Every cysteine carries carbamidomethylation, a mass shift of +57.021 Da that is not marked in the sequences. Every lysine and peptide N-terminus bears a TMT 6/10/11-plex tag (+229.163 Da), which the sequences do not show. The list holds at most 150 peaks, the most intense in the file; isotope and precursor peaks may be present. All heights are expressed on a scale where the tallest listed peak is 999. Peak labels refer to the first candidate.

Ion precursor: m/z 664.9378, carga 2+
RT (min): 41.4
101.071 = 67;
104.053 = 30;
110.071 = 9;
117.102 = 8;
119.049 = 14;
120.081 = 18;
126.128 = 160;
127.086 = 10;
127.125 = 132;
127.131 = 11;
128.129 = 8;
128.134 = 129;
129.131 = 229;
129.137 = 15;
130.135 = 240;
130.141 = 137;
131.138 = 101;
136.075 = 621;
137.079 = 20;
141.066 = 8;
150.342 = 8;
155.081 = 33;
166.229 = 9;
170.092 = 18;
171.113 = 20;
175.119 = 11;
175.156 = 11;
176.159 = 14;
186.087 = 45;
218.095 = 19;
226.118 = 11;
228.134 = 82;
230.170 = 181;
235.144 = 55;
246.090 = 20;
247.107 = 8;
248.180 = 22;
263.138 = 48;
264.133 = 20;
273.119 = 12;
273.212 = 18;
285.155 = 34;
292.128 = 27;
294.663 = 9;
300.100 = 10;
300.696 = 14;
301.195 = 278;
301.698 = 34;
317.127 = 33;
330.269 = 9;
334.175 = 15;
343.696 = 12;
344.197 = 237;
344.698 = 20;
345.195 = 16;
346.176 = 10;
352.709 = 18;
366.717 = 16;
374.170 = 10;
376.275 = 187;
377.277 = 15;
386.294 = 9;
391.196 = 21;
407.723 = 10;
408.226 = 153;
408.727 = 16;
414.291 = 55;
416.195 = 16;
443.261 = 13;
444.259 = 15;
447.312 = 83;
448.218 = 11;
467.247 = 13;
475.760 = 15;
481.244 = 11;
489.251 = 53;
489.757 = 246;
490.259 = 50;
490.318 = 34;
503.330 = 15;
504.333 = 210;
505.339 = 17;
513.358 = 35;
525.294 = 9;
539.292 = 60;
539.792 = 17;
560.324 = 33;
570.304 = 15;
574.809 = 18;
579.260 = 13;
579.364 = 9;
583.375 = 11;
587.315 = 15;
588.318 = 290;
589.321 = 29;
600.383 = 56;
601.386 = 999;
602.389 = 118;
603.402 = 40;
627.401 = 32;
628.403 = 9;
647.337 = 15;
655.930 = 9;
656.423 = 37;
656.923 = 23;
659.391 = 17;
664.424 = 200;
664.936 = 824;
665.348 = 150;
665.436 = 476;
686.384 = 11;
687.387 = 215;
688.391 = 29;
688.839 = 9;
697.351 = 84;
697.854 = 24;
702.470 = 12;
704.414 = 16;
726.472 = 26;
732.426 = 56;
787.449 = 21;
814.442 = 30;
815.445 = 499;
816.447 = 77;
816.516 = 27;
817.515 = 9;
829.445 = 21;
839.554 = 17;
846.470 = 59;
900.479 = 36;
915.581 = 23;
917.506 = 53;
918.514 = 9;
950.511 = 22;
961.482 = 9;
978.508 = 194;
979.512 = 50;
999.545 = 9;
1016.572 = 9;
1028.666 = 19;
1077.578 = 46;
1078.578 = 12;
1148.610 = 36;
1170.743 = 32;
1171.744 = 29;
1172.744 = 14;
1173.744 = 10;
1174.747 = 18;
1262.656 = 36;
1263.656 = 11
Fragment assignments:
- tag reporter, 126.128
- tag reporter, 127.125
- tag reporter, 127.131
- tag reporter, 128.129
- tag reporter, 128.134
- tag reporter, 129.131
- tag reporter, 129.137
- tag reporter, 130.135
- tag reporter, 130.141
- tag reporter, 131.138
- cleaved tag, 230.170
- a1, 273.212
- y1, 376.275
- y1 isotope, 377.277
- a2, 386.294
- b2, 414.291
- y2, 490.318
- b3, 513.358
- y3, 603.402
- b4, 627.401
- b4 isotope, 628.403
- prec-18(2+), 655.930
- prec-17(2+), 656.423
- prec-17(2+) isotope, 656.923
- prec(2+), 664.936
- prec(2+) isotope, 665.436
- y4, 702.470
- b5, 726.472
- y5, 816.516
- y5 isotope, 817.515
- b6, 839.554
- y6, 915.581
- y7, 1028.666
Peptide matches:
- ALVNVLNK (0.90)
Modified residues: only the fixed ones; Molecular formula: C55[13C]8H111N13[15N]2O15; Calculated mass: 1327.8593 Da; Precursor error: +1.3 ppm; Intensity explained: 32%; Bond coverage: 7 of 7; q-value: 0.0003; Source protein: dTDP-4-dehydrorhamnose reductase (rfbD, A0A6P1ZIN2); Position in protein: 23-30; Observed mass: 1327.861 Da; Cleavage: one end was not made by the enzyme; Order taken from the database: none

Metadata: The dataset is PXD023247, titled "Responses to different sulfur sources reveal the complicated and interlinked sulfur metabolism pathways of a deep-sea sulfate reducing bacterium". This sample is of Oceanidesulfovibrio marinus origin. Sample conditions: run type: fraction series; strain: CS1; material: cells. The proteins were cleaved with trypsin. Fragmentation was carried out by HCD, with Q Exactive Plus as the instrument.